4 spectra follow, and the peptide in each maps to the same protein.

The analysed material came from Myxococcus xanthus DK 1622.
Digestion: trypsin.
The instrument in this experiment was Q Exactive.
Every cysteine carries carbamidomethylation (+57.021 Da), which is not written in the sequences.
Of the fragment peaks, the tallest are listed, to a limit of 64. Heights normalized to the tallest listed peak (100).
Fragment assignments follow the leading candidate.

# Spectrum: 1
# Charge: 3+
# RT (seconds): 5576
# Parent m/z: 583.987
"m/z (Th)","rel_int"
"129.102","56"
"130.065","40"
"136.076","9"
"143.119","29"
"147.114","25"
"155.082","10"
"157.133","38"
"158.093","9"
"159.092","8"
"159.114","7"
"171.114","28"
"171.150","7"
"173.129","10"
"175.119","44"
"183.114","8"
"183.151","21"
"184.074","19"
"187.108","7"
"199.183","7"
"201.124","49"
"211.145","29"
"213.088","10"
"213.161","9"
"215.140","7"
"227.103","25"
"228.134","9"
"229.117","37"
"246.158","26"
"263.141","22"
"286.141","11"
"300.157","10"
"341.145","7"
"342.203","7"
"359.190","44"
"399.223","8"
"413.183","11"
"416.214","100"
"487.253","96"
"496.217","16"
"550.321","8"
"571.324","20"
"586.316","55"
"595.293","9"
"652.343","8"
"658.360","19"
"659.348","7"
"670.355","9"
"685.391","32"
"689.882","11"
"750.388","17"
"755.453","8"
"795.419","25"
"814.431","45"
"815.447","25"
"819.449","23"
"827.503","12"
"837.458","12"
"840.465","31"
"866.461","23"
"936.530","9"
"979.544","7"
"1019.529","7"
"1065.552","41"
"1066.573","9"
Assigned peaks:
y1-H2O 129.102
y1 147.114
Imm-W 159.092
a2 183.151
b2 211.145
internal-VAG 228.134
internal-AGPD 341.145
y3 359.190
internal-EVVA 399.223
internal-PEW 413.183
y4 416.214
y5 487.253
b5 550.321
y6 586.316
y7 685.391
y8 814.431
b7-H2O 819.449
b7 837.458
b8 936.530
b9 1065.552
ID: IPIPEWTVEVVAGPDK
Reliability: 99%

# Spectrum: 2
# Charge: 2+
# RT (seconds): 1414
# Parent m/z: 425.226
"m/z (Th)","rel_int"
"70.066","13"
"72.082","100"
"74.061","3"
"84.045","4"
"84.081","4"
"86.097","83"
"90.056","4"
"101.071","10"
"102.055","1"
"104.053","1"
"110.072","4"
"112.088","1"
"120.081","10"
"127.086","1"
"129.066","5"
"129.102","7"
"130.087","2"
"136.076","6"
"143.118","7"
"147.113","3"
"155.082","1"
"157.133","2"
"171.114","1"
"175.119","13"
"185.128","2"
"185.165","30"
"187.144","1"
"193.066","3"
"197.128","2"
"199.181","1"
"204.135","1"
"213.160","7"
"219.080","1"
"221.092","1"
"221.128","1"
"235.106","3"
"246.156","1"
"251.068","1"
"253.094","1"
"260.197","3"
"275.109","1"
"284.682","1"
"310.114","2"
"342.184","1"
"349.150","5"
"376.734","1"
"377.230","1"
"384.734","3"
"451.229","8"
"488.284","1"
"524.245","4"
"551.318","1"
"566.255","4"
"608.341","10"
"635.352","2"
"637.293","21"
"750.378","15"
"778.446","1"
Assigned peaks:
Imm-V 72.082
Imm-E-H2O 84.045
Imm-L/I 86.097
Imm-E 102.055
Imm-R-NH3 112.088
Imm-F 120.081
internal-LA-CO 157.133
y1 175.119
internal-LA 185.128
a2 185.165
b2 213.160
y3 451.229
y4 566.255
y5 637.293
y6 750.378
ID: VLADFER
Reliability: 99%

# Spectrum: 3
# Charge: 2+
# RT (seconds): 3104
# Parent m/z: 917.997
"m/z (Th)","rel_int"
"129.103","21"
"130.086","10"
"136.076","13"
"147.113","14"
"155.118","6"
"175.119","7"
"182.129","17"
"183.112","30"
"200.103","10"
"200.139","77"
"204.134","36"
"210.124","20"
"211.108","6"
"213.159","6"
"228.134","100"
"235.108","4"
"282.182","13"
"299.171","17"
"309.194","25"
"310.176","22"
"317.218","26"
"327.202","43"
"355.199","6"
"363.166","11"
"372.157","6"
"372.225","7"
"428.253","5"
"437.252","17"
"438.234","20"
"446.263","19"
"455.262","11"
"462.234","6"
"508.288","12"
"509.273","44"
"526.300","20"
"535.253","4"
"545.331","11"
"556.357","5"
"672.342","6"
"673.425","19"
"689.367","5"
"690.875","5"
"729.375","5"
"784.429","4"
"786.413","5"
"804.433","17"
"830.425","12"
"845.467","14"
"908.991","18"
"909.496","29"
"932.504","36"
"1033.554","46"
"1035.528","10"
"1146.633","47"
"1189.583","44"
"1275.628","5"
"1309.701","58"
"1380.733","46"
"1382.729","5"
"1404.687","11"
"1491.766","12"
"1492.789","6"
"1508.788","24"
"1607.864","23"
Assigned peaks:
y1-H2O 129.103
y1-NH3 130.086
Imm-Y 136.076
y1 147.113
internal-QA 200.103
a2 200.139
y2 204.134
b2-H2O 210.124
b2-NH3 211.108
b2 228.134
internal-AY 235.108
internal-VQA 299.171
b3-H2O 309.194
b3-NH3 310.176
y3 317.218
b3 327.202
internal-QAY 363.166
y4-H2O 428.253
b4-H2O 437.252
b4-NH3 438.234
y4 446.263
b4 455.262
internal-VQAY 462.234
b5-H2O 508.288
b5-NH3 509.273
b5 526.300
y5 545.331
b6-NH3 672.342
y6 673.425
b6 689.367
y13 2+ 690.875
b7-H2O 784.429
y15 2+ 804.433
y8 845.467
precursor-H2O 2+ 908.991
precursor-NH3 2+ 909.496
y9 932.504
y10 1033.554
y11 1146.633
y12 1309.701
y13 1380.733
y14-NH3 1491.766
y14 1508.788
y15 1607.864
ID: QVVQAYLTSGDKVELGK
Reliability: 99%

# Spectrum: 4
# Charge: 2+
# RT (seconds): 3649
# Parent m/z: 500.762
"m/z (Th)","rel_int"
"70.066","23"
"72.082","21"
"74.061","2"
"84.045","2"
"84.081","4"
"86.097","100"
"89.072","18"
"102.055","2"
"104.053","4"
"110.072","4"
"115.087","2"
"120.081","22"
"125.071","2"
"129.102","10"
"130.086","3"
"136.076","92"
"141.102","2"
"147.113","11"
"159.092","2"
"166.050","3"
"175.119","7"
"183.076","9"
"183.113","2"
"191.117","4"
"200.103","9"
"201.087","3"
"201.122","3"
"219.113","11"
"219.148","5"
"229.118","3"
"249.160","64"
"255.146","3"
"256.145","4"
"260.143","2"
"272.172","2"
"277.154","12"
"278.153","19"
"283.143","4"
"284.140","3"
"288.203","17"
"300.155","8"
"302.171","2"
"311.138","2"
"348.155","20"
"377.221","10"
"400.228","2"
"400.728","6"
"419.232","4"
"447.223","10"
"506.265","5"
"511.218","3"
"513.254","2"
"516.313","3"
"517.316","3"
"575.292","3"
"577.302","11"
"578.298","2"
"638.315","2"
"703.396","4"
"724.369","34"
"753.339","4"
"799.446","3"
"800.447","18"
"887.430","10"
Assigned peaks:
Imm-V 72.082
Imm-E-H2O 84.045
Imm-K-NH3 84.081
Imm-L/I 86.097
Imm-E 102.055
Imm-M 104.053
Imm-F 120.081
y1-H2O 129.102
y1-NH3 130.086
Imm-Y 136.076
y1 147.113
internal-AE-H2O 183.076
internal-FA-CO 191.117
internal-AE 201.087
internal-EV-CO 201.122
internal-FA 219.113
internal-EV 229.118
a2 249.160
y2-H2O 260.143
b2 277.154
y2 278.153
internal-YF-CO 283.143
internal-AEV 300.155
internal-YF 311.138
internal-FAE 348.155
y3 377.221
internal-FAEV 447.223
y4 506.265
internal-YFAE 511.218
y5 577.302
y6 724.369
y7 887.430
ID: LYFAEVMK
Reliability: 99%

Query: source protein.
Sigma-54 dependent transcriptional regulator, Fis family (MXAN_4899, Q1D2R7).

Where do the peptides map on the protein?
IPIPEWTVEVVAGPDK (21-36), QVVQAYLTSGDKVELGK (95-111), VLADFER (403-409), LYFAEVMK (410-417).

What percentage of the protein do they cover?
Coverage by residue: 48 of 459 (10%).